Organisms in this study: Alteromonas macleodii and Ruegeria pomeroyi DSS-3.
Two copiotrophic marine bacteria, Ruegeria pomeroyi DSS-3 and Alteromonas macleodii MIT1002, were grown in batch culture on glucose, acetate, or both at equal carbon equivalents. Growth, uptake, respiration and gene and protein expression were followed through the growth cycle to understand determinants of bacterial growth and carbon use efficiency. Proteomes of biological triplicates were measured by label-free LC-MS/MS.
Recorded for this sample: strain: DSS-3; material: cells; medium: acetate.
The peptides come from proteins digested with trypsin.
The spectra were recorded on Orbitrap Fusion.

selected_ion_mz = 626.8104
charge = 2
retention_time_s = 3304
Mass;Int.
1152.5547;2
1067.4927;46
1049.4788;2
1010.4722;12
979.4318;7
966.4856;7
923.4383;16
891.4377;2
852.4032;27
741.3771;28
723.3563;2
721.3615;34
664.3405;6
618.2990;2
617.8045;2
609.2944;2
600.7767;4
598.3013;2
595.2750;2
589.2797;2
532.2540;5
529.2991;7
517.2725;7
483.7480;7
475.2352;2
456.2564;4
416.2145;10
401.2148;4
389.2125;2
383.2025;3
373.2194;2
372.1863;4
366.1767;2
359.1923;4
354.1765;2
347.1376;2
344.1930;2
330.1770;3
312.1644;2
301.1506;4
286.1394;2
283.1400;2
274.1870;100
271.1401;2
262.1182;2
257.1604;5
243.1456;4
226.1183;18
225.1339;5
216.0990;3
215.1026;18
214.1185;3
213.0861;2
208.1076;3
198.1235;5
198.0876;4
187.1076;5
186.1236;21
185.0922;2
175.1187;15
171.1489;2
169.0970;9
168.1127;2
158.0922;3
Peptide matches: {"GKGSAMGFGADVR": 0.99}
Modified residues: none | Calculated mass: 1251.6030 Da | Precursor mass error: +2.6 ppm | Explained intensity: 74% | Bonds covered: 11 of 12 | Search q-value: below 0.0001 | Protein: ATP-dependent Clp protease ATP-binding subunit ClpX (clpX, Q5LUP9)
Annotated peaks:
- y1-NH3+, 158.09
- b2-H2O+, 168.11
- b2-NH3+, 169.10
- y1+, 175.12
- b2+, 186.12
- GSA-H2O internal, 198.09
- GSA internal, 216.10
- b3-H2O+, 225.13
- b3-NH3+, 226.12
- b3+, 243.15
- y2-NH3+, 257.16
- GFG internal, 262.12
- y2+, 274.19
- b7-H2O++, 286.14
- b4-H2O+, 312.16
- b4+, 330.18
- KGSA internal, 344.19
- GSAM internal, 347.14
- y3-NH3+, 372.19
- a5+, 373.22
- b5-H2O+, 383.20
- y3+, 389.21
- b5+, 401.21
- y5+, 517.27
- b6+, 532.25
- b7+, 589.28
- y12++, 598.30
- precursor-H2O++, 617.80
- precursor-NH3++, 618.30
- y6+, 664.34
- y7+, 721.36
- y8+, 852.40
- y9+, 923.44
- b11+, 979.43
- y10+, 1010.47
- y11-H2O+, 1049.48
- y11+, 1067.49
Likely co-fragmented peptide: VDAPQPDIGPDK, 2+, precursor 626.31. Ions: b2+ 215.10, y3+ 359.19, y4+ 416.21, y5+ 529.30, y7+ 741.38, y9+ 966.49, y11+ 1152.55